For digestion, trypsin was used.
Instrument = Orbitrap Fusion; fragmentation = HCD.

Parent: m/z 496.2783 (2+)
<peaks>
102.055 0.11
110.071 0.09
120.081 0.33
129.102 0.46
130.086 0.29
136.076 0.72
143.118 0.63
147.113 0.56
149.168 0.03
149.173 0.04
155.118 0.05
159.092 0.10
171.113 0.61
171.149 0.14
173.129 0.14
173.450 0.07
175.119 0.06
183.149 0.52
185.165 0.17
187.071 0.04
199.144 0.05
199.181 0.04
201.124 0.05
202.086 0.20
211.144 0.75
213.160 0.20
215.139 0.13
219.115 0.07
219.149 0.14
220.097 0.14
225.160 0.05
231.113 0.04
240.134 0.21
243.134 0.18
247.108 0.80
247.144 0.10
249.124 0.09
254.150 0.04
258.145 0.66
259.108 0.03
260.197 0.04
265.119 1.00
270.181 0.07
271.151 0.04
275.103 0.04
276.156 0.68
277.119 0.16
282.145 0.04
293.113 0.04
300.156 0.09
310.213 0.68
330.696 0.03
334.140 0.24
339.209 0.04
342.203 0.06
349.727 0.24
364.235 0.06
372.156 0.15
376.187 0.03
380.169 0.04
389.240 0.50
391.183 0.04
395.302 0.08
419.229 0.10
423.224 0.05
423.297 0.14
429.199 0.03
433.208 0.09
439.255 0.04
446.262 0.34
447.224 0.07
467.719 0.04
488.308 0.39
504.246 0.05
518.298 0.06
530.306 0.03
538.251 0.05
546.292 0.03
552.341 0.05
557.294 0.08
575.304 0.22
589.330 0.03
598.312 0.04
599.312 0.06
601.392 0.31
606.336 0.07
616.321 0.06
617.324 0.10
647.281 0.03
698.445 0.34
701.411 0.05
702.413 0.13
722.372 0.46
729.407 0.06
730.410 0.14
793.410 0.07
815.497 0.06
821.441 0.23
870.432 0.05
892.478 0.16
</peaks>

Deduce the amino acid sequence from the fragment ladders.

A neutral mass of 990.542 Da follows from the precursor at m/z 496.2783 with charge 2+.

Stepping through the y ions from the C-terminus, beginning from water plus a proton (19.018):
y1 147.113: +128.095 = K
y2 276.156: +129.043 = E
y3 389.240: +113.084 = L/I
y4 446.262: +57.022 = G
y5 575.304: +129.042 = E
y6 722.372: +147.068 = F
y7 821.441: +99.069 = V
y8 892.478: +71.037 = A
From: last y ion; to: whole peptide (MH+); difference: 99.07 = V

Reading from the N-terminal end, the b series starts at a proton (1.007):
b2 171.113: +170.106 = maybe A + V, or G + L/I; order not shown
b3 270.181: +99.068 = V
b5 546.292: +276.111 = maybe E + F; order not shown

Matched peptide: VAVFEGIEK. Calculated mass: 990.539 Da. The steps do not tell L from I, so the letters chosen there are not shown by the ladders.

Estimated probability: 99%
Matched peaks: 102.055 -> immonium E, 120.081 -> immonium F, 129.102 -> y1-H2O, 130.086 -> y1-NH3, 143.118 -> a2, 147.113 -> y1, 171.113 -> b2, 258.145 -> y2-H2O, 270.181 -> b3, 276.156 -> y2, 282.145 -> int(EGI-H2O), 300.156 -> int(EGI), 334.140 -> int(FEG), 376.187 -> int(VFE), 389.240 -> y3, 429.199 -> int(EGIE), 433.208 -> int(VFEG), 446.262 -> y4, 447.224 -> int(AVFE), 518.298 -> a5, 546.292 -> b5, 557.294 -> y5-H2O, 575.304 -> y5, 722.372 -> y6, 821.441 -> y7, 892.478 -> y8